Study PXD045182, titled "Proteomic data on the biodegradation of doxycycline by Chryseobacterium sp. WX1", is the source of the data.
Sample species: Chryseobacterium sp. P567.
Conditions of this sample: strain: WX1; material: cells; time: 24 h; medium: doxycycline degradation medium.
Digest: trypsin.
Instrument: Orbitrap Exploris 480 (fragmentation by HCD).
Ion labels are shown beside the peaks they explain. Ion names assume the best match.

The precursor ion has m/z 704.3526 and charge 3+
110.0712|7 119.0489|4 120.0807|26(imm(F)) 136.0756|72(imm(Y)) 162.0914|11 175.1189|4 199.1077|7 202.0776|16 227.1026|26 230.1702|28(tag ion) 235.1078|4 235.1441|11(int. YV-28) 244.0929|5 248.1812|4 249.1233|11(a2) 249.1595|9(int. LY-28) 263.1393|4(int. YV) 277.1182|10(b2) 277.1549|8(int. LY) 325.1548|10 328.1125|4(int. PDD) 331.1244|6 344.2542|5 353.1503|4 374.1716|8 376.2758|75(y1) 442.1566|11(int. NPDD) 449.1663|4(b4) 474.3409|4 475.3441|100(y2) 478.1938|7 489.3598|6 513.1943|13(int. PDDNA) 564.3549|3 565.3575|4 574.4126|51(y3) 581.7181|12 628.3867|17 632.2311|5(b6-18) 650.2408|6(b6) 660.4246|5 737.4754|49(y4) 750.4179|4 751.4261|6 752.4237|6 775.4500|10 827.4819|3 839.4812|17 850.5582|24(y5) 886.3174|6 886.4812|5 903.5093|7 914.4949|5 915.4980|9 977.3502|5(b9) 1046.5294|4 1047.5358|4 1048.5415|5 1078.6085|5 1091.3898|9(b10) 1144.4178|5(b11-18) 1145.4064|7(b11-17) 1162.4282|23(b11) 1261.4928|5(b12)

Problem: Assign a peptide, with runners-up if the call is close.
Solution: FEGDSNPDDNAVLYVVK(tmt)
Match probability: 0.99

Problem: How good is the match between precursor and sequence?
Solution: Computed m/z 704.3547, giving -2.9 ppm error.